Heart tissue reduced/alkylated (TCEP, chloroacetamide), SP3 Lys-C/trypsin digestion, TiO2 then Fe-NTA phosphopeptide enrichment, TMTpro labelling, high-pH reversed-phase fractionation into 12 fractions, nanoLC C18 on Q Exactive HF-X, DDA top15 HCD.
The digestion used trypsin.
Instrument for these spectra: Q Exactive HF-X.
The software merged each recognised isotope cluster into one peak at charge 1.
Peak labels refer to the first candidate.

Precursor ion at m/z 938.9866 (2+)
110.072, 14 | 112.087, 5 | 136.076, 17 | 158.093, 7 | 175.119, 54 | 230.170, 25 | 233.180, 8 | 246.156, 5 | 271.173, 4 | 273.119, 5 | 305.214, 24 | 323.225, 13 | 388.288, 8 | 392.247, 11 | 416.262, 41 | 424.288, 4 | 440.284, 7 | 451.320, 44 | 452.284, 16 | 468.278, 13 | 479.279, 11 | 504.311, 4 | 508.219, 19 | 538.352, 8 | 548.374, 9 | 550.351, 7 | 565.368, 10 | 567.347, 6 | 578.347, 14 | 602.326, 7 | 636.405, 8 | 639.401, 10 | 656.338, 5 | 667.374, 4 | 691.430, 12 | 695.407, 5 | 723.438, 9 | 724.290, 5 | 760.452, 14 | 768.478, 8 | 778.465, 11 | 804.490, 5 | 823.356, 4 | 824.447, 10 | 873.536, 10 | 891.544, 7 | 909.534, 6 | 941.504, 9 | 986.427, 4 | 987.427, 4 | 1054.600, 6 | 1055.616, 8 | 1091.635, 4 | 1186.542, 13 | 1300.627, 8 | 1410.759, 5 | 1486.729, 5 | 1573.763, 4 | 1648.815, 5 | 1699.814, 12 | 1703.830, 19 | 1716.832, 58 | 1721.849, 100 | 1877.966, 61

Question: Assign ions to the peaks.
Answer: y1 = 175.119; tag ion = 305.214; y4 = 508.219; immonium Y = 136.076; b3 = 578.347; b5-H2O = 760.452; y10 = 1186.542; b4 = 691.430; b1 = 392.247; b5 = 778.465; b2 = 479.279; b6-H2O = 873.536; a3 = 550.351; b6 = 891.544; y1-NH3 = 158.093; y2-NH3 = 273.119; y6 = 724.290; immonium R-NH3 = 112.087; y7 = 823.356; y8 isotope = 987.427; y8 = 986.427

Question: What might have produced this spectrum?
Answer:
1) [+304.2071]-SSVISIYVSESMDR | 0.99

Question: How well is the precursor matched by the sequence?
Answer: m/z calculated: 938.9859. Resulting error: +0.7 ppm.